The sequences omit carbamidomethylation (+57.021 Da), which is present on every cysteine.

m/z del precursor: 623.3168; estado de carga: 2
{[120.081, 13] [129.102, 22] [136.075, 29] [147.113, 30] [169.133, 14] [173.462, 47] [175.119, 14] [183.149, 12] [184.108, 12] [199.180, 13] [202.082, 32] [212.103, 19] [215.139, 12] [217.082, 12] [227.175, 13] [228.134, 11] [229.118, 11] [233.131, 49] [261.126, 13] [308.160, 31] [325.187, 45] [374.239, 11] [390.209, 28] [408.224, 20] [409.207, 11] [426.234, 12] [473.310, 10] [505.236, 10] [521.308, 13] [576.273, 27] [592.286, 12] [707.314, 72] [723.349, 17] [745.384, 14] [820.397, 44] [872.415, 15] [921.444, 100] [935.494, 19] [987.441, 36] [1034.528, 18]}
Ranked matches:
* NPITIMADSGAR 99%
Modified residues: none
Neutral mass: 1244.619 Da
Matched peaks: 921.444 is y9; 707.314 is y7; 325.187 is b3; 820.397 is y8; 308.160 is b3-NH3; 390.209 is y4; 576.273 is y6; 408.224 is b4-H2O; 212.103 is b2; 1034.528 is y10; 175.119 is y1; 521.308 is b5-H2O; 426.234 is b4; 215.139 is int(IT); 184.108 is a2; 409.207 is b4-NH3; 505.236 is y5

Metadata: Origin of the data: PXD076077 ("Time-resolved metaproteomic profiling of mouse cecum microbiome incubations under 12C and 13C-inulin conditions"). Proteolysis: trypsin. The mass spectrometer used was Orbitrap Fusion, with HCD as the fragmentation method.